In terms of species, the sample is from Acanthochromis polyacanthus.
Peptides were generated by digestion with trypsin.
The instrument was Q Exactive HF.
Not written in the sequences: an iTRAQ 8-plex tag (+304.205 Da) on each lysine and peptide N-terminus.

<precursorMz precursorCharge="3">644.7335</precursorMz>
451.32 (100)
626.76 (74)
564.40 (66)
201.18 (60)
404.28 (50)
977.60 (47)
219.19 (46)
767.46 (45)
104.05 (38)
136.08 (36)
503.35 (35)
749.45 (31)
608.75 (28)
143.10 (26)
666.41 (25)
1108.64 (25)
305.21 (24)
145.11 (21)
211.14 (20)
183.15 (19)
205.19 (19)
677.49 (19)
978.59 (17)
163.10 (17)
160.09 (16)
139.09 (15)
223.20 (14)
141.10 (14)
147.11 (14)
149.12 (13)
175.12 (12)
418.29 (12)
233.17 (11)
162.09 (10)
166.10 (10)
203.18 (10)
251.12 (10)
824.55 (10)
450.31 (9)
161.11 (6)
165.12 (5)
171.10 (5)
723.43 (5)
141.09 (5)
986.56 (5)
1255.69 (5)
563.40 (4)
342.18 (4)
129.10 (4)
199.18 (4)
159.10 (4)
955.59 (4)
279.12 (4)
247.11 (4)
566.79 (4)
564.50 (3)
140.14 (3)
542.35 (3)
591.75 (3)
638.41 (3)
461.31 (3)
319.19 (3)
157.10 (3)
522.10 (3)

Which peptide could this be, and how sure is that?
* VVYTPLMFLIK (prob. 99%)

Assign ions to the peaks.
y1 (451.32); y2 (564.40); b1 (404.28); b6 (977.60); b4 (767.46); immonium M (104.05); immonium Y (136.08); b2 (503.35); b4-H2O (749.45); b3 (666.41); b7 (1108.64); cleaved tag (305.21); PL internal (211.14); PL-CO internal (183.15); y3 (677.49); MF-CO internal (251.12); y4 (824.55); b8 (1255.69); PLM internal (342.18); y5 (955.59); MF internal (279.12); a3 (638.41)

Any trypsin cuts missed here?
No.

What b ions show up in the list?
b1, b2, b3, b4, b6, b7 and b8.

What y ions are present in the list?
y1, y2, y3, y4 and y5.